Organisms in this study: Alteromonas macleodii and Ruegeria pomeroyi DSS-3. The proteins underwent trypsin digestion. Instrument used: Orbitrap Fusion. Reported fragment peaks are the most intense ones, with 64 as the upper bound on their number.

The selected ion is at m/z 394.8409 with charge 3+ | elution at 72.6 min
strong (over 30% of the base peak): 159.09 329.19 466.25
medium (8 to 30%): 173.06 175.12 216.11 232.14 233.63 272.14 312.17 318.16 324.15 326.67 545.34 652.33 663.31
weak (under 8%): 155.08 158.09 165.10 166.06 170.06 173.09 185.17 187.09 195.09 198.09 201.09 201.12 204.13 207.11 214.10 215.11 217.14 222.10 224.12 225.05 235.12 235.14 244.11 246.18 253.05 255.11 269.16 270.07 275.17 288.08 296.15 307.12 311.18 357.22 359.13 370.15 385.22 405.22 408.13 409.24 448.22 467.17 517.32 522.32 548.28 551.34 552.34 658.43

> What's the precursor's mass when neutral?
1181.501 Da [(m/z − 1.00728) × 3].

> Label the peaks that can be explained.
int PG (155.08) | y1-NH3 (158.09) | imm(W) (159.09) | y3^2 (165.10) | b2 (173.06) | y1 (175.12) | y2-NH3 (215.11) | int GW-CO (216.11) | y2 (232.14) | y4^2 (233.63) | int HP (235.12) | int GW (244.11) | b3-H2O (270.07) | b3 (288.08) | int WH-CO (296.15) | y3-H2O (311.18) | y3-NH3 (312.17) | y5-NH3^2 (318.16) | int WH (324.15) | y5^2 (326.67) | y3 (329.19) | int DGW (359.13) | y7^2 (448.22) | y4 (466.25) | y5 (652.33)

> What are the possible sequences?
DGDGWWHPGR
Confidence: confident, 99%
Apparently also in the isolation window: DRLYDIYVK [z=3] - y2 (246.18) | b2 (272.14) | b3 (385.22) | y3 (409.24) | b4 (548.28) | b5 (663.31)